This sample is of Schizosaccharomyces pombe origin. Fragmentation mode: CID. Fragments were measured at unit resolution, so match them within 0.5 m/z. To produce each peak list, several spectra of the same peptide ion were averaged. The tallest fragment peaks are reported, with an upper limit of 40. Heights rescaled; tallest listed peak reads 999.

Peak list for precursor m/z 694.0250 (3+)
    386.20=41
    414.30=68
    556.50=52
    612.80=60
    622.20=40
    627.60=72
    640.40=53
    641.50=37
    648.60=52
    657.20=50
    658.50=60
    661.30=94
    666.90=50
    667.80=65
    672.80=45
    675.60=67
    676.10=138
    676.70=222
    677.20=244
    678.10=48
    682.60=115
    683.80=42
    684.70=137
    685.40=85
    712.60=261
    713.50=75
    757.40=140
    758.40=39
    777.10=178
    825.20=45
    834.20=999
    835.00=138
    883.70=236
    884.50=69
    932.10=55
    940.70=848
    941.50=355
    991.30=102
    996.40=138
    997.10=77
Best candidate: VTNVNEAGAILQLPGHM[Oxidation]SGR
Confidence: almost certain, 99%
Mods: oxidation on M17 | Intensity explained: 59% | Cleavages seen: 10 of 19 | From protein: rRNA biogenesis protein rrp5 (rrp5, O74835) | Species: Schizosaccharomyces pombe | Residues the ladder does not order: I10-L13, P14-R20
Marked peaks:
y16^2 834.20
y18^2 940.70
y14^2 712.60
y13^2 677.20
y17^2 883.70
y15^2 777.10
y7 757.40
y19^2 991.30
y19^3 661.30
b4 414.30
y11^2 612.80
y12^2 648.60
b6 657.20
y7 isotope 758.40